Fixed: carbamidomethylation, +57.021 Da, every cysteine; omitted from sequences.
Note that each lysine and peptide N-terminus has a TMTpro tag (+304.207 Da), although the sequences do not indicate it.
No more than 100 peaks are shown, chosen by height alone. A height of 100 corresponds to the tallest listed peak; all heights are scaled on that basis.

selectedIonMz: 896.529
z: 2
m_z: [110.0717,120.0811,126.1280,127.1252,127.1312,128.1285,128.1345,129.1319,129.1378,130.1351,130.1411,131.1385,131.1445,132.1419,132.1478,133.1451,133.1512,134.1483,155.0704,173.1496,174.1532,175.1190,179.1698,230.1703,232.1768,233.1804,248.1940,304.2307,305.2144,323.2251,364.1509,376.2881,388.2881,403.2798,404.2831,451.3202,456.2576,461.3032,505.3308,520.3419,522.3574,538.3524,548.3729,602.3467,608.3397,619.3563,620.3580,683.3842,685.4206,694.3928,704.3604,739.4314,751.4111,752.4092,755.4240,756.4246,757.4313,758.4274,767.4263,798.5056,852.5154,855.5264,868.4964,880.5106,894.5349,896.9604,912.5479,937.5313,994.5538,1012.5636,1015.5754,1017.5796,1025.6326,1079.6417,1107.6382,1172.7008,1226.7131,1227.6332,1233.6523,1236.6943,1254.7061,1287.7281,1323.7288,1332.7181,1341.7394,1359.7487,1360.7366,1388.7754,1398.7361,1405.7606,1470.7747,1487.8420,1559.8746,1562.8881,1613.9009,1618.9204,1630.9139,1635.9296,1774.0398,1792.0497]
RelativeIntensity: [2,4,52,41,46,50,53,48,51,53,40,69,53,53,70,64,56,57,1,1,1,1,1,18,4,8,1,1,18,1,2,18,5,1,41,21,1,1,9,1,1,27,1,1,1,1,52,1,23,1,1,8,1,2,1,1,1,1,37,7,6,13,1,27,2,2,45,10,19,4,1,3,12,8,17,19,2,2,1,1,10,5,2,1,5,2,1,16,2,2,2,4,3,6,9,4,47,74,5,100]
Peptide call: VTDFIGGLFSK 0.99
PTMs: only the fixed ones
Formula: C72[13C]14H136N14[15N]4O22
Bonds covered: 10 of 10
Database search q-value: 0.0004
Organism: Python bivittatus
Residues the ladder does not order: none
Ions assigned:
  451.3202 y(1)
  538.3524 y(2)
  685.4206 y(3)
  798.5056 y(4)
  855.5264 y(5)
  912.5479 y(6)
  1025.6326 y(7)
  1172.7008 y(8)
  1287.7281 y(9)
  1388.7754 y(10)
  404.2831 b(1)
  505.3308 b(2)
  620.3580 b(3)
  767.4263 b(4)
  880.5106 b(5)
  937.5313 b(6)
  994.5538 b(7)
  1107.6382 b(8)
  1254.7061 b(9)
  1341.7394 b(10)
  520.3419 y(2)-H2O
  894.5349 y(6)-H2O
  602.3467 b(3)-H2O
  1236.6943 b(9)-H2O
  1323.7288 b(10)-H2O
  376.2881 a(1)
  739.4314 a(4)
  852.5154 a(5)
  1079.6417 a(8)
  1226.7131 a(9)
  1792.0497 p
  364.1509 int. TDF
  120.0811 F immonium
  305.2144 intact tag
  126.1280 reporter ion
  127.1252 reporter ion
  127.1312 reporter ion
  128.1285 reporter ion
  128.1345 reporter ion
  129.1319 reporter ion
  129.1378 reporter ion
  130.1351 reporter ion
  130.1411 reporter ion
  131.1385 reporter ion
  131.1445 reporter ion
  132.1419 reporter ion
  132.1478 reporter ion
  133.1451 reporter ion
  133.1512 reporter ion
  134.1483 reporter ion

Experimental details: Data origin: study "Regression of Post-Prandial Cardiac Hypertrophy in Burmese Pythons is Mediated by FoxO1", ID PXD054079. The specimen is from Python bivittatus. Sample details: material: heart ventricle tissue; mixed: pooled feeding timepoints (TMT multiplex). Proteins were cut into peptides with trypsin. MS/MS acquired on Q Exactive HF-X. Where isotope peaks gave a fragment's charge, it was converted to its singly charged m/z.